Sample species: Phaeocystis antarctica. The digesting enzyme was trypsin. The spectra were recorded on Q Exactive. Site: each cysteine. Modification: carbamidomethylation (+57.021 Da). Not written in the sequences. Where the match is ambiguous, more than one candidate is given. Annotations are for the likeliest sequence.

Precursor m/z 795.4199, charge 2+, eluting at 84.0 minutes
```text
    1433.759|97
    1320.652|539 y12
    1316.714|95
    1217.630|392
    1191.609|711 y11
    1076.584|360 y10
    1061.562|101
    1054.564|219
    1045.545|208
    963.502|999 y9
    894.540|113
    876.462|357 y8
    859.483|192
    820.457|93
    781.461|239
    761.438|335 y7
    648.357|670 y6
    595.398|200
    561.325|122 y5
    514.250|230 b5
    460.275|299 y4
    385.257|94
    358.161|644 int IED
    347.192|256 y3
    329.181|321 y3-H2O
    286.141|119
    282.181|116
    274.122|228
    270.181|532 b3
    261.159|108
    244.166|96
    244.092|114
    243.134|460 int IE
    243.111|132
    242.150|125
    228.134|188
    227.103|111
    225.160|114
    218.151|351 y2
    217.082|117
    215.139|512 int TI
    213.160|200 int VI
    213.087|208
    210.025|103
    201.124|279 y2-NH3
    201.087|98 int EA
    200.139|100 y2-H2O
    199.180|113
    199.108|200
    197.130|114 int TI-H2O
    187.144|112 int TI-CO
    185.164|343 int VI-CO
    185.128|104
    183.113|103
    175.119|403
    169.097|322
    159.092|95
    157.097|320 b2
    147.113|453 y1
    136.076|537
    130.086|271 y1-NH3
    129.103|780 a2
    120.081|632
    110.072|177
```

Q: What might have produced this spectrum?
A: GVIEDLSDISTIEAK
ID confidence: secure, 99%
Competing matches: none found

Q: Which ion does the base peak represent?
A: The signal at m/z 963.502 is annotated y9: the last 9 residues (SDISTIEAK), charge 1+.